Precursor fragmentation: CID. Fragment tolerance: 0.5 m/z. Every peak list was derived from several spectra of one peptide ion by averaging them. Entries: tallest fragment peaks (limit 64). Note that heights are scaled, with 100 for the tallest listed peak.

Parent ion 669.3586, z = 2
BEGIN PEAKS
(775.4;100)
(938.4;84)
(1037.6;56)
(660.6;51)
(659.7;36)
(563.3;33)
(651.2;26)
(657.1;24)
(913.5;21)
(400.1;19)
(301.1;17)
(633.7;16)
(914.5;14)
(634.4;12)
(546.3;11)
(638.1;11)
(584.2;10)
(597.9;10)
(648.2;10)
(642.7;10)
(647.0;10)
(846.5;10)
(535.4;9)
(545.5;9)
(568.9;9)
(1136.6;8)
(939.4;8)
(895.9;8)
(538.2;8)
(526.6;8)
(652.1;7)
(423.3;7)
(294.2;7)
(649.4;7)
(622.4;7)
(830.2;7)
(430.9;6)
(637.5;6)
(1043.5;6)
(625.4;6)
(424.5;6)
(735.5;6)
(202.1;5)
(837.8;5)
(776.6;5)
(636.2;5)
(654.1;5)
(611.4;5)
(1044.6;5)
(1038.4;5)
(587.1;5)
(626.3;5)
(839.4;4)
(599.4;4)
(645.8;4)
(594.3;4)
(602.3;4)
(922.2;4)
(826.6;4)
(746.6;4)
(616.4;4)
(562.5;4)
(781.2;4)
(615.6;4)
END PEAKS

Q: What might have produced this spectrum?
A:
- SNVVYPGLDVFK, confident

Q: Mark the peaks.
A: 294.2 (y2); 775.4 (y7); 938.4 (y8); 1037.6 (y9); 1136.6 (y10); 568.9 (y10++); 202.1 (b2); 301.1 (b3); 400.1 (b4); 563.3 (b5); 546.3 (b5-NH3); 535.4 (a5); 660.6 (precursor-H2O++); 776.6 (y7 isotope); 939.4 (y8 isotope); 1038.4 (y9 isotope)

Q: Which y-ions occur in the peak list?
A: y2, y7, y8, y9 and y10.

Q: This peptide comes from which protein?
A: Histone acetyltransferase gcn5 (gcn5, Q9UUK2), residues 302 to 313.

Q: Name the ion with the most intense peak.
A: The ion at m/z 775.4 is y7, corresponding to the last 7 residues (PGLDVFK), charge 1+.